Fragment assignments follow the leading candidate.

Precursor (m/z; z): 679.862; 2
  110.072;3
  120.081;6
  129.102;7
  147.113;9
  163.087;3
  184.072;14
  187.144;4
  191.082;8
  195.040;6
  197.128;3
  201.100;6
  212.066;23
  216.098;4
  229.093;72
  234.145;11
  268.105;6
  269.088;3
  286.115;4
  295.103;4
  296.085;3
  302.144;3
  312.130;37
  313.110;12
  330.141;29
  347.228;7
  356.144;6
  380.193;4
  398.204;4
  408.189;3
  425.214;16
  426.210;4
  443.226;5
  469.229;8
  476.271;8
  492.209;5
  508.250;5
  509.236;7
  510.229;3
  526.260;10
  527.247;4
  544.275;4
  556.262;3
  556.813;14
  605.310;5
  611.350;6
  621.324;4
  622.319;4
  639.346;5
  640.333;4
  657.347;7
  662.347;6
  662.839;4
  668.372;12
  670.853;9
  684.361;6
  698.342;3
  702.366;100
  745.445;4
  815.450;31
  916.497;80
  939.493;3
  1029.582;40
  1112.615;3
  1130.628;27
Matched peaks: 147.11: y1, 234.15: y2, 347.23: y3, 476.27: y4, 605.31: y5, 702.37: y6, 815.45: y7, 916.50: y8, 1029.58: y9, 1130.63: y10, 229.09: b2, 330.14: b3, 443.23: b4, 544.28: b5, 129.10: y1-H2O, 684.36: y6-H2O, 1112.62: y10-H2O, 556.81: y10-H2O 2+, 212.07: b2-NH3, 312.13: b3-H2O, 313.11: b3-NH3, 425.21: b4-H2O, 526.26: b5-H2O, 527.25: b5-NH3, 639.35: b6-H2O, 640.33: b6-NH3, 201.10: a2, 302.14: a3, 670.85: p-H2O 2+, 216.10: internal-NT, 356.14: internal-PEE, 469.23: internal-LPEE, 556.26: internal-PEELS
Putative peptide: NNTLTLPEELSK
Reliability: very strong, 99%
Chemical formula: C58H99N15O22
Calculated monoisotopic mass: 1357.7089 Da
Explained intensity: 79%
Cleavages seen: 10 of 11
Protein match: Zinc finger protein 644 (ZNF644, Q9H582)
Order not fixed by the main ion series: none

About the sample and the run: The sample comes from Homo sapiens. The sample: strain: U2OS; treatment: hydroxyurea; time: 24 h; extract: His10-SUMO-2 conjugate purification (denaturing). Protein digestion was performed with trypsin. Method used for fragmentation: HCD.